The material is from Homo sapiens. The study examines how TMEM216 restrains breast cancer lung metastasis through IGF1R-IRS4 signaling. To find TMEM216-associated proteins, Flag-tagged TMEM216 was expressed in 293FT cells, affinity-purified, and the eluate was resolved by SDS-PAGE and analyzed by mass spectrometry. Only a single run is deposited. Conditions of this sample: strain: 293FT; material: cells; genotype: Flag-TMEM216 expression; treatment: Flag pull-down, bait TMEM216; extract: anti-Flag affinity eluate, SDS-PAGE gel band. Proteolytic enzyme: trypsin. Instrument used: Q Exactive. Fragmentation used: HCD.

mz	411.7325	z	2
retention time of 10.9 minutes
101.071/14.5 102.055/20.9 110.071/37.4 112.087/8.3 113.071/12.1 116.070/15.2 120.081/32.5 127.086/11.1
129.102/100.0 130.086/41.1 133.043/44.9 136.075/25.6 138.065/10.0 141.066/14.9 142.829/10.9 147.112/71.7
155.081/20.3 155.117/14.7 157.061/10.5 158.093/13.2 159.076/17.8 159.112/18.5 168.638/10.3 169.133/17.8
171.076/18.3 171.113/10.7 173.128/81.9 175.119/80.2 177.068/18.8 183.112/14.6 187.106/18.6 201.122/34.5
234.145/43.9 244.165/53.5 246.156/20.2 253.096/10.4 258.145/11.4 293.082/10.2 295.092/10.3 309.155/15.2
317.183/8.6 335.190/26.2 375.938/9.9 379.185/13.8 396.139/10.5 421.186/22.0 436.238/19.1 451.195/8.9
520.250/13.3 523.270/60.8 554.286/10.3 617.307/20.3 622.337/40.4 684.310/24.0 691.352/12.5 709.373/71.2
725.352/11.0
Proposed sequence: LSVSTTSK [0.99]
PTMs: none
Formula: C34H63N9O14
Error: +1.2 ppm
Explained intensity: 44%
Bond coverage: 7 of 7
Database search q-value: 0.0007
What each peak is: y1-H2O = 129.102, a2 = 173.128, y1 = 147.112, y7 = 709.373, y5 = 523.270, y2 = 234.145, y1-NH3 = 130.086, y6 = 622.337, b2 = 201.122, y3 = 335.190, y4 = 436.238, b2-H2O = 183.112, y7-H2O = 691.352, y3-H2O = 317.183